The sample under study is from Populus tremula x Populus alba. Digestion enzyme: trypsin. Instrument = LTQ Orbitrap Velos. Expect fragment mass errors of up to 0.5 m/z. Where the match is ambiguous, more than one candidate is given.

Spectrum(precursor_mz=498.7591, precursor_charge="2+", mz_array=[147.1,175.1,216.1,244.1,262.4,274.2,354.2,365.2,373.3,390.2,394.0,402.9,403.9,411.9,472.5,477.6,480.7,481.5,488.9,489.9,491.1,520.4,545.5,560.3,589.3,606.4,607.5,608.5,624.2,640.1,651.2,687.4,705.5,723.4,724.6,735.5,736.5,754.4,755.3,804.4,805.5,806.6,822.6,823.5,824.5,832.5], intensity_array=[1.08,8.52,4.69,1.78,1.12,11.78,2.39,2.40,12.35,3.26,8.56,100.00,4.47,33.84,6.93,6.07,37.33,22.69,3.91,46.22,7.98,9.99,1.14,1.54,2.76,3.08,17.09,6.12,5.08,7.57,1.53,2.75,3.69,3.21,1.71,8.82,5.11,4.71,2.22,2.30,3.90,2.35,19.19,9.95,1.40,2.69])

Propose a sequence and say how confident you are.
SSSQSFVVR
Confidence: firm

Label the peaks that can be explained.
y(7)-H2O²⁺ 402.9, prec-H2O²⁺ 489.9, y(7)²⁺ 411.9, y(7) or b(8) 822.6, y(5) 607.5, y(3) 373.3, y(2) 274.2, y(4) 520.4, y(6) 735.5, b(2) or y(1) 175.1, y(5) 13C 608.5, y(6) 13C 736.5, b(6) 624.2, b(7)-H2O 705.5, b(4) 390.2, b(7) 723.4, b(6)-H2O 606.4, y(5)-H2O 589.3, b(3)-H2O 244.1, a(2) 147.1

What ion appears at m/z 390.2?
The ion b(4) accounts for m/z 390.2: the first 4 residues (SSSQ), charge 1+.

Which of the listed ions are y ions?
y2, y3, y4, y5, y6 and y7.

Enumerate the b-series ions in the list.
b4, b6 and b7.

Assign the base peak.
Ion: y(7)-H2O²⁺. m/z: 402.9. Corresponds to the last 7 residues (SQSFVVR), charge 2+ after loss of water.